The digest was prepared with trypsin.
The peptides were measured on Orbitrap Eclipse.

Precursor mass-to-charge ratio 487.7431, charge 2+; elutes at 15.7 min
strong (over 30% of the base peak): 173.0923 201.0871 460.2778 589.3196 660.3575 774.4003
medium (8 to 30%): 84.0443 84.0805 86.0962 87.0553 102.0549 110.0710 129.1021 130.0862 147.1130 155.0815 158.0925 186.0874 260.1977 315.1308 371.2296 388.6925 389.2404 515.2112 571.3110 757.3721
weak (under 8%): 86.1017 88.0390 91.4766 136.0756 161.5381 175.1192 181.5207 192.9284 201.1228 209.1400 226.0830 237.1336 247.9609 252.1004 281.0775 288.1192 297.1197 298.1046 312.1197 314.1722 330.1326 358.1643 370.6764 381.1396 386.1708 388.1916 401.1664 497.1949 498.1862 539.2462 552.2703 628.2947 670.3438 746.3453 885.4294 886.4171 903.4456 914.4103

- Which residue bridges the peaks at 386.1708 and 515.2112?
  Between the peaks lies a gap of 129.0404, matching glutamate (E), for which the residue mass is 129.0426.

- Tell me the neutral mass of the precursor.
  973.472 Da, the result of (m/z minus 1.00728) times 2.

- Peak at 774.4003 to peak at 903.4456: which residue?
  Here the gap is 129.0453, a match for glutamate (E) with its residue mass of 129.0426.

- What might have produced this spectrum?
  {"AENAEAELK": "secure"}

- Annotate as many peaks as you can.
  y1: 147.1130
y2: 260.1977
y3: 389.2404
y4: 460.2778
y5: 589.3196
y6: 660.3575
y7: 774.4003
y8: 903.4456
b2: 201.0871
b3: 315.1308
b4: 386.1708
b5: 515.2112
y1-H2O: 129.1021
y1-NH3: 130.0862
y3-H2O: 371.2296
y5-H2O: 571.3110
y7-NH3: 757.3721
y8-H2O: 885.4294
y8-NH3: 886.4171
b3-H2O: 297.1197
b3-NH3: 298.1046
b5-H2O: 497.1949
b5-NH3: 498.1862
a2: 173.0923
int. NA-CO: 158.0925
int. NA: 186.0874
int. EAE-H2O: 312.1197
int. AEL: 314.1722
int. EAE: 330.1326
int. AEAE: 401.1664
E-H2O immonium: 84.0443
K-NH3 immonium: 84.0805
L/I immonium: 86.0962
N immonium: 87.0553
E immonium: 102.0549

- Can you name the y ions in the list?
  y1, y2, y3, y4, y5, y6, y7 and y8.

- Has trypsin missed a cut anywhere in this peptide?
  It has none.

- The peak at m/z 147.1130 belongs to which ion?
  m/z: 147.1130 | Ion: y1 | Description: the last residue (K), charge 1+